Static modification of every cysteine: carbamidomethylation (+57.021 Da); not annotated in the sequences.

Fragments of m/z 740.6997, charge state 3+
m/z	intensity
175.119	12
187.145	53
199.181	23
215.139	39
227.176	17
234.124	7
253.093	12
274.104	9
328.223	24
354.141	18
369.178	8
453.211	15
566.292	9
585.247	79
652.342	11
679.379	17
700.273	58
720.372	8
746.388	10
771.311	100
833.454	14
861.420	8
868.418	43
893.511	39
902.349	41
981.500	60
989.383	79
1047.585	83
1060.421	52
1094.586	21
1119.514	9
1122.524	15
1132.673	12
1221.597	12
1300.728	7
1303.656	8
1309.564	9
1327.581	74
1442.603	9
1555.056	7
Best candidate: TLLIVTHDPGIASMADSCYR (prob. 99%)
PTMs: only the fixed ones
Formula: C95H154N26O31S2
Monoisotopic mass: 2219.0715 Da
Precursor error: +2.6 ppm
Intensity explained: 75%
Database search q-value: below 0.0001
Protein match: ABC transporter ATP-binding protein (lolD, A0A0B7GVN0)
Location: 198-217
Observed mass: 2219.077 Da
Order not shown by the fragments: T1-L2, I4-H7, P9-G10, S17-Y19
Peak annotations:
- y1, 175.119
- a2, 187.145
- internal LL-CO, 199.181
- b2, 215.139
- internal LL, 227.176
- internal HD, 253.093
- internal ADS, 274.104
- b3, 328.223
- internal THD, 354.141
- internal VTHD, 453.211
- y4, 585.247
- y5, 700.273
- y6, 771.311
- b8, 893.511
- y7, 902.349
- y8, 989.383
- b10, 1047.585
- y9, 1060.421
- b13-H2O, 1300.728
- y12-H2O, 1309.564
- y12, 1327.581
- y13, 1442.603
Likely interfering peptide: VSYYDADGKVNFDTPEMLR, 3+, precursor 740.68. Ions: y6 746.388, y7 861.420, y9 1122.524, y10 1221.597

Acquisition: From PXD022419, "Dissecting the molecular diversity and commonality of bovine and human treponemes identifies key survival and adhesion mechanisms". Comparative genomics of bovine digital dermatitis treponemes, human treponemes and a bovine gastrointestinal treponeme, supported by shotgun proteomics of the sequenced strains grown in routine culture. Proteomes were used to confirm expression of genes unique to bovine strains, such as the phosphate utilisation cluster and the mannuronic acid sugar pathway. Conditions of this sample: organism: Treponema phagedenis; material: cell pellet. Protease for the digest: trypsin. Run on Q Exactive.